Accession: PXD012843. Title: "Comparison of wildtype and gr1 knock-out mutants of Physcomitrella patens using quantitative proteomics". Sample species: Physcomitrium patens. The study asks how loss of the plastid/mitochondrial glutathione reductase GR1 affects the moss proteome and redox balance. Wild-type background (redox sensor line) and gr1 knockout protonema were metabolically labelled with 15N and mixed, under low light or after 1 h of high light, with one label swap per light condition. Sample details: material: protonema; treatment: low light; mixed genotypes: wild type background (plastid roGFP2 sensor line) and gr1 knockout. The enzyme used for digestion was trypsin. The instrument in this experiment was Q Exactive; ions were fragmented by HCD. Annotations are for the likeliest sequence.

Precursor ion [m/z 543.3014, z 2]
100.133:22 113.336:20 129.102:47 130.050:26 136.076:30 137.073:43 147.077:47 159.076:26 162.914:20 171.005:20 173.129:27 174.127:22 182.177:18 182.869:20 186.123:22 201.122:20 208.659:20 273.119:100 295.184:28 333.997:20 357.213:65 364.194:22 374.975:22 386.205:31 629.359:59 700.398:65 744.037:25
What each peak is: y(1)-NH3 130.05, y(1) 147.08, b(2) 159.08, int GK 186.12, b(3) 273.12, y(3) 357.21, b(4) 386.21, y(6) 629.36, y(7) 700.40
Peptide call: TGNLASGKPIQ
Probability: 0.99
Alternative assignments: -
Modifications: none; Molecular formula: C46H80N14O16; Calculated mass: 1084.5877 Da; Mass error: +0.5 ppm; Explained intensity: 50%; Cleavages seen: 6 of 10; Species: Physcomitrium patens; Cleavage: one end was not made by the enzyme